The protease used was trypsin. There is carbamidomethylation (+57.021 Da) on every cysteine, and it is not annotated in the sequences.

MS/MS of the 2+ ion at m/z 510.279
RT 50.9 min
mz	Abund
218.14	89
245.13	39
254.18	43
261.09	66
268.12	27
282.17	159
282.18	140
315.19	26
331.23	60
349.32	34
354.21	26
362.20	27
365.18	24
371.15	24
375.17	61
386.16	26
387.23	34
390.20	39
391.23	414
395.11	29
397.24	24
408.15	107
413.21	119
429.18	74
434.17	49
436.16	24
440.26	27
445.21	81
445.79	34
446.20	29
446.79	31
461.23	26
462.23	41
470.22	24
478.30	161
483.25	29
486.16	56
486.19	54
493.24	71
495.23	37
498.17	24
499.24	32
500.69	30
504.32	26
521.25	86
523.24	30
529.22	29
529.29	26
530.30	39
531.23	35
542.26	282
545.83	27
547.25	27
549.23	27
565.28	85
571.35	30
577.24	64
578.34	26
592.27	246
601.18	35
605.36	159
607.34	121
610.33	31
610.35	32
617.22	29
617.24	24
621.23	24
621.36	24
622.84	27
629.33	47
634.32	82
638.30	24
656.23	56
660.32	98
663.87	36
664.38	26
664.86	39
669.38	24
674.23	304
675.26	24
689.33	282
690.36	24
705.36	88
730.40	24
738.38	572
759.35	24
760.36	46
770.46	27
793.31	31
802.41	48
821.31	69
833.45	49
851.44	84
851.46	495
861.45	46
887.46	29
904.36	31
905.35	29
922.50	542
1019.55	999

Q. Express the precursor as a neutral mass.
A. It comes to 1018.543 Da, via (m/z − 1.00728) × 2.

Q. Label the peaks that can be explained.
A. y2 +AK (218.14), y3 +I (331.23), y4 +F (478.30), y5 +E (607.34), y6 +M (738.38), y7 +I (851.46), y8 +A (922.50), b3 +PAI (282.18), b4 +M (413.21), b5 +E (542.26), b6 +F (689.33), b7 +I (802.41), y7-H2O (833.45), a3 (254.18), precursor (1019.55), int EFI (390.20), int MEF (408.15), int AIME (445.21), int EFIA (461.23)

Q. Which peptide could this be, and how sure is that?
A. PAIMEFIAK (prob. 0.99)

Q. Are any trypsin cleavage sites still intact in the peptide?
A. None present.

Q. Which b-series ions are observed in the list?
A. b3, b4, b5, b6 and b7.

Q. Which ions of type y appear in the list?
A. y2, y3, y4, y5, y6, y7 and y8.

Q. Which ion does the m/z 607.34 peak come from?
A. The ion observed at m/z 607.34 is y5. It represents the last 5 residues (EFIAK), charge 1+.